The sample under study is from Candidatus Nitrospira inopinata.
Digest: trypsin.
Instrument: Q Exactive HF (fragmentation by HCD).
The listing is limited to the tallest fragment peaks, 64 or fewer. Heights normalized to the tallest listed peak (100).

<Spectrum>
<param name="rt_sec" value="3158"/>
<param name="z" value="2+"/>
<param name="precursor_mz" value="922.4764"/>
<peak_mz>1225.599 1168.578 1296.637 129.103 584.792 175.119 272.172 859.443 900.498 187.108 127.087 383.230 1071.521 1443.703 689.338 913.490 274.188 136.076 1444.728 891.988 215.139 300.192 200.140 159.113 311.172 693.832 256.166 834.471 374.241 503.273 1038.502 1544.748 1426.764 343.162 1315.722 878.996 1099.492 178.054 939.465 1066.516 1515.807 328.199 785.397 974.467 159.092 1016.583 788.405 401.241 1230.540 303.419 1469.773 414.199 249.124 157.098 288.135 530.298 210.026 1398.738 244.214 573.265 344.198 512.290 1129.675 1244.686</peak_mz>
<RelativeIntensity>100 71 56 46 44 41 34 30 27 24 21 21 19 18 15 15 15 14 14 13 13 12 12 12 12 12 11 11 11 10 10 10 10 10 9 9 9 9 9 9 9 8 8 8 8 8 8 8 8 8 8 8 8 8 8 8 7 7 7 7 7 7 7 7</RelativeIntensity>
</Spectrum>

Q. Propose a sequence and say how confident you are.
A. SVLTFAGPPDAVGEAAWR (99%)

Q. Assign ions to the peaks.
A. {"129.103": "int. VG-CO", "157.098": "int. VG", "159.092": "Imm-W", "159.113": "a2", "175.119": "y1", "187.108": "b2", "215.139": "int. LT", "249.124": "int. TF", "300.192": "b3", "343.162": "int. DAVG", "383.230": "b4-H2O", "401.241": "b4", "503.273": "y4", "530.298": "b5-H2O", "584.792": "y11^2", "689.338": "y6", "788.405": "y7", "859.443": "y8", "974.467": "y9", "1071.521": "y10", "1168.578": "y11", "1225.599": "y12", "1296.637": "y13", "1443.703": "y14", "1544.748": "y15"}

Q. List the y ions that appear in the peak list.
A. y1, y4, y6, y7, y8, y9, y10, y11, y12, y13, y14 and y15.

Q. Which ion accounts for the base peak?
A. Ion: y12. m/z: 1225.599. Corresponds to the last 12 residues (GPPDAVGEAAWR), charge 1+.

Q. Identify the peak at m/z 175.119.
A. The ion y1 accounts for m/z 175.119: the last residue (R), charge 1+.

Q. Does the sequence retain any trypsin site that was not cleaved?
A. None.